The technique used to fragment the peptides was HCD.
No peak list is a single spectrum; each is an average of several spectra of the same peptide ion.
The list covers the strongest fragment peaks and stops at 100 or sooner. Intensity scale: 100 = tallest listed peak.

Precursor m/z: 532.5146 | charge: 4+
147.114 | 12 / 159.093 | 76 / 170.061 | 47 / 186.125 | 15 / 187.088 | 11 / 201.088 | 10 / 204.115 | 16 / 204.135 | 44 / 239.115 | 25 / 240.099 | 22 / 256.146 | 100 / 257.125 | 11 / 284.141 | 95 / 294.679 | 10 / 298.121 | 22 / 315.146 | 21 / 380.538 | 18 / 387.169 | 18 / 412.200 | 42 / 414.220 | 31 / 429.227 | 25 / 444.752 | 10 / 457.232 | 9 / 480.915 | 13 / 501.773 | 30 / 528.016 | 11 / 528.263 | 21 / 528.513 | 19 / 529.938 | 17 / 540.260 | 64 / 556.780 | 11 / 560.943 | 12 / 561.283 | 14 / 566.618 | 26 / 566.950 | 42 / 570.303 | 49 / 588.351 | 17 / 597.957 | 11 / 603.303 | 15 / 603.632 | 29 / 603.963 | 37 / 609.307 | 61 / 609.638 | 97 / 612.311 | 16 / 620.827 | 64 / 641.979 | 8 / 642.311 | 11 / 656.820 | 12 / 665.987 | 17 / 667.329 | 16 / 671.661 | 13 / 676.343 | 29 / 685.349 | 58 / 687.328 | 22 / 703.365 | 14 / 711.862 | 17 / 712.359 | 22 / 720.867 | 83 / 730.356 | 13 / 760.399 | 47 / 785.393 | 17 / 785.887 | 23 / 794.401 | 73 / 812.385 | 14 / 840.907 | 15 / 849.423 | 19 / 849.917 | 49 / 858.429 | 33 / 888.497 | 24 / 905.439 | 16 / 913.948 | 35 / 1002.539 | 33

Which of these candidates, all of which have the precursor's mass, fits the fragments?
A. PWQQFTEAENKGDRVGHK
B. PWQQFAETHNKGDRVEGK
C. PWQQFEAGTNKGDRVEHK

B fits best. Counting the matched b and y ions gives 12 for A, 25 for B and 13 for C.

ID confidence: 99%
Peak annotations: 147.114 (y1); 159.093 (immonium W); 186.125 (y2-H2O); 201.088 (int AE); 204.135 (y2); 239.115 (int TH); 256.146 (a2); 257.125 (int QQ); 284.141 (b2); 294.679 (y5++); 315.146 (int WQ); 380.538 (y10+++); 412.200 (b3); 414.220 (y11+++); 444.752 (y8++); 457.232 (y12+++); 480.915 (y13+++); 501.773 (y9++); 528.016 (prec-H2O++++); 528.263 (prec-NH3++++); 528.513 (prec-NH3++++ isotope); 529.938 (y14+++); 540.260 (b4); 570.303 (y10++); 588.351 (y5); 612.311 (y11-NH3++); 620.827 (y11++); 641.979 (b16+++); 642.311 (b16+++ isotope); 676.343 (y12-H2O++); 685.349 (y12++); 687.328 (b5); 711.862 (y13-H2O++); 712.359 (y13-NH3++); 720.867 (y13++); 760.399 (y7); 785.393 (y14-H2O++); 785.887 (y14-NH3++); 794.401 (y14++); 849.423 (y15-H2O++); 849.917 (y15-NH3++); 858.429 (y15++); 888.497 (y8); 913.948 (y16-NH3++); 1002.539 (y9)